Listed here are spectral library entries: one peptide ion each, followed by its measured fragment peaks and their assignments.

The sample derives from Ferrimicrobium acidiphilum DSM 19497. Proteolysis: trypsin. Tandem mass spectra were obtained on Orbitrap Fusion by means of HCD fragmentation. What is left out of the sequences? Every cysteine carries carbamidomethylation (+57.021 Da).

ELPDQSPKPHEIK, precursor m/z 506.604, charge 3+
152.0569	77	?
173.3860	170	?
173.4046	120	?
186.9894	46	?
194.0910	44	?
197.1289	140	?
215.1394	329	a2
260.1990	75	y2
270.8777	48	?
335.8152	52	?
341.1496	56	int(PDQ)
425.8970	573	y11^3+
509.2419	55	?
532.8057	62	?
565.2872	82	b10^2+
589.8149	132	y10^2+
623.3524	77	y5
629.3323	68	y11-H2O^2+
638.3421	999	y11^2+
639.8591	60	?
848.5016	104	y7
990.7311	53	?
1016.4847	68	?
Match confidence: confident, 99%